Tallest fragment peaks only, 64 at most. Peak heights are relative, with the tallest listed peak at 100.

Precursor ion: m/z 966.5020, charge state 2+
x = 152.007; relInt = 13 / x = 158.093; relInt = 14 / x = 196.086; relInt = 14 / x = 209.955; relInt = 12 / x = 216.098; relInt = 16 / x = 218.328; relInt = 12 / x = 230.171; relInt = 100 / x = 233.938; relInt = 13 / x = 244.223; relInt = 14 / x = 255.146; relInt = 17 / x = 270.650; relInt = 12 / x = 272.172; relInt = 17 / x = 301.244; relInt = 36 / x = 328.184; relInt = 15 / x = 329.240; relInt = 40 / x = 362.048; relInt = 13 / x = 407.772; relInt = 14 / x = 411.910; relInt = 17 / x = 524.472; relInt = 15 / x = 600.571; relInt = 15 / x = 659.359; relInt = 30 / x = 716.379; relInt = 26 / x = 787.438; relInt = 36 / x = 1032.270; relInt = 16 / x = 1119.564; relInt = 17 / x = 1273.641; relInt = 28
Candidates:
1. [TMT6plex]-VSQDGVSQDVSETVPR	highly likely, 90%
Chemical formula: C77[13C]4H135N22[15N]O31
Monoisotopic mass: 1930.9799 Da
Precursor error: +4.9 ppm
Backbone bonds with an ion: 5 of 15
Neutral mass: 1930.989 Da
Order not fixed by the main ion series: S2-D4, V6-D9, V10-V14, P15-R16
Peak identities: 158.093 = y_1-NH3, 216.098 = int. SQ, 230.171 = intact tag, 255.146 = y_2-NH3, 272.172 = y_2, 301.244 = a_1, 329.240 = b_1, 659.359 = b_4, 716.379 = b_5, 787.438 = y_7, 1273.641 = y_12

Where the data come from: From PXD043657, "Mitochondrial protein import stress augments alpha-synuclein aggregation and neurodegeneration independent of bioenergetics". The sample material stems from Mus musculus. Mouse model of Parkinson disease expressing A53T alpha-synuclein was compared with the same model carrying a mild mitochondrial protein import clogger (Ant1 mutant). Detergent-insoluble fractions of spinal cord were analysed by TMT proteomics to find co-aggregating mitochondrial proteins. Peptides were produced with trypsin as the protease. Instrument used: Orbitrap Fusion Lumos.